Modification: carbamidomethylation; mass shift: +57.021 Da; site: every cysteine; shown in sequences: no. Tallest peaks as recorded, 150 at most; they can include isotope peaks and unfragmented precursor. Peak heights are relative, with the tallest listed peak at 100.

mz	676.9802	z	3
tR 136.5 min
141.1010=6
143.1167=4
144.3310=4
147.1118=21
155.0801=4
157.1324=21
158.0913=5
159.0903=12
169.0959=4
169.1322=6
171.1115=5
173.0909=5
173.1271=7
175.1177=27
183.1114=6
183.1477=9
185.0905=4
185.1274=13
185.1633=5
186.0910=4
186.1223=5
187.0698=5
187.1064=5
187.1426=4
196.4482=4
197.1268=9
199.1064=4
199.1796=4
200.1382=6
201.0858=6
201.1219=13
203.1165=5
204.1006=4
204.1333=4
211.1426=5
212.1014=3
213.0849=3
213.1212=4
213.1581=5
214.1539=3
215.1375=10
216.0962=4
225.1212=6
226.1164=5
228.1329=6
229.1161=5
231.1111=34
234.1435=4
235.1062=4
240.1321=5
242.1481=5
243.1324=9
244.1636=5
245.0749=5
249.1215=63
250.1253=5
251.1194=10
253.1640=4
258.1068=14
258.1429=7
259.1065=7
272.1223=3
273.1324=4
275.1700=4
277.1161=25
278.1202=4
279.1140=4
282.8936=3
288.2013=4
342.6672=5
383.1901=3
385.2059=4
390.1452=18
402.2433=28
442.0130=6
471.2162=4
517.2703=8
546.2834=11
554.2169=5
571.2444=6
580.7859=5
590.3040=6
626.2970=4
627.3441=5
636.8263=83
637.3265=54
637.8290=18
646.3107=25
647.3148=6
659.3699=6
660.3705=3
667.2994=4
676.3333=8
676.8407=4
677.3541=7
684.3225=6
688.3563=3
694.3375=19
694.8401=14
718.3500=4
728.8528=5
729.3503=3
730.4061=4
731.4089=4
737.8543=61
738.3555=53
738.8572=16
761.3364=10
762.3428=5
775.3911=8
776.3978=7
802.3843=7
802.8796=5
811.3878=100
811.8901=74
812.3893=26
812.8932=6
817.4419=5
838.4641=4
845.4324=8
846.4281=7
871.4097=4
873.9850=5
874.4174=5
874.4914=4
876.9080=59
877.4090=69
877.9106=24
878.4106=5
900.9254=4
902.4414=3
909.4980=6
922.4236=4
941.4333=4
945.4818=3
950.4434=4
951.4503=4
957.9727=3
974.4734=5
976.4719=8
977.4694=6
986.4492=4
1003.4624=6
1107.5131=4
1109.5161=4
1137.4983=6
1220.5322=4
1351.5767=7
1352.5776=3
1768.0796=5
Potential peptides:
1. EFMFSDLRELDEDNIR (near certain, 99%)
Formula: C87H133N23O31S
Precursor mass error: -3.5 ppm
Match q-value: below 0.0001
Protein: Coactosin-like protein (COTL1, A0A671UQZ4)
Species: Sparus aurata
Precursor neutral mass: 2027.919 Da
Residues the ladder does not order: L7-R8
Identified fragments:
  158.0913 y1-NH3+
  175.1177 y1+
  200.1382 int. NI-CO
  201.1219 int. DL-CO
  215.1375 int. EL-CO
  225.1212 int. EL-H2O
  228.1329 int. NI
  229.1161 int. DL
  235.1062 int. FS
  243.1324 int. EL
  245.0749 int. DE
  249.1215 a2+
  250.1253 a2+ 13C
  251.1194 int. FM-CO
  259.1065 b2-H2O+
  277.1161 b2+
  278.1202 b2+ 13C
  279.1140 int. FM
  288.2013 y2+
  390.1452 b3-H2O+
  402.2433 y3+
  517.2703 y4+
  636.8263 y10++
  637.3265 y10++ 13C
  637.8290 y10++ 13C2
  646.3107 y5+
  647.3148 y5+ 13C
  694.3375 y11++
  694.8401 y11++ 13C
  728.8528 y12-H2O++
  729.3503 y12-H2O++ 13C
  737.8543 y12++
  738.3555 y12++ 13C
  738.8572 y12++ 13C2
  761.3364 y6+
  762.3428 y6+ 13C
  802.3843 y13-H2O++
  802.8796 y13-H2O++ 13C
  811.3878 y13++
  811.8901 y13++ 13C
  812.3893 y13++ 13C2
  812.8932 y13++ 13C3
  874.4174 y7+
  876.9080 y14++
  877.4090 y14++ 13C
  877.9106 y14++ 13C2
  878.4106 y14++ 13C3
  941.4333 y15-H2O++
  950.4434 y15++
  1003.4624 y8+
  1137.4983 b9-H2O+

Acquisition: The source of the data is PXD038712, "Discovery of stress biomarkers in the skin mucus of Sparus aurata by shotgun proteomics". Taxonomy: Sparus aurata. The sample: material: skin mucus; treatment: hypoxia. Digestion of the proteins employed trypsin. The mass spectrometer was Q Exactive.